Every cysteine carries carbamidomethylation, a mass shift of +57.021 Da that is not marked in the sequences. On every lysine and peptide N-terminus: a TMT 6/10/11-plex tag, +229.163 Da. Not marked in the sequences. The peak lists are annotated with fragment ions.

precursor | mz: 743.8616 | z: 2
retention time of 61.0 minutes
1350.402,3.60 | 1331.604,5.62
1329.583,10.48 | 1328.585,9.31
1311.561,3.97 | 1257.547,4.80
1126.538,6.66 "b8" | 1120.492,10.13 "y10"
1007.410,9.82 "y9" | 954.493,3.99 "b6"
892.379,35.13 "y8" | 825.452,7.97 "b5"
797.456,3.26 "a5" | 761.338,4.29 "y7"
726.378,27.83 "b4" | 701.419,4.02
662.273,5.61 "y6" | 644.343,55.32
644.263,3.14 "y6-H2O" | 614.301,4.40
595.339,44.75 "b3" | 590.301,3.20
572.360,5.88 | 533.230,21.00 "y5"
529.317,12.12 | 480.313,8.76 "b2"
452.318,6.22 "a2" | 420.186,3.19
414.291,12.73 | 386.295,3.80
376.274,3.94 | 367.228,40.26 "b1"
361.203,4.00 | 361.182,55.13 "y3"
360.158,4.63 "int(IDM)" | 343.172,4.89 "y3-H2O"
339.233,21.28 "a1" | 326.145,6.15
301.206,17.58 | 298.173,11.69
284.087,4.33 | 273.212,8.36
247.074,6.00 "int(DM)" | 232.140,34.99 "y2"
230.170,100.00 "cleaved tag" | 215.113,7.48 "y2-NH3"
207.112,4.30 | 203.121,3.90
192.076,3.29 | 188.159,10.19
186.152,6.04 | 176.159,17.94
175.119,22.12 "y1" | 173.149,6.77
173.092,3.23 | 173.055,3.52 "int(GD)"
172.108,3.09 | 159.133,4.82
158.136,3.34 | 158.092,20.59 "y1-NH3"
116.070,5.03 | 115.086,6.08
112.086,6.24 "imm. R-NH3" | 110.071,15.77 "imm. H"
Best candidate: HIDMVEGDEGR
Probability correct: 99%
Calculated monoisotopic mass: 1485.7085 Da; Share of listed intensity explained: 66%; Cleavages seen: 9 of 10; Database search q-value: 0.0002; Measured neutral mass: 1485.709 Da; Order not fixed by the main ion series: G7-D8

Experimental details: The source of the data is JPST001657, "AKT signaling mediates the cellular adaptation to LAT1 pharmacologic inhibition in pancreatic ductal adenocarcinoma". Origin (species): Homo sapiens. Proteins were proteolysed with trypsin. Measurements were performed with Q Exactive as the instrument.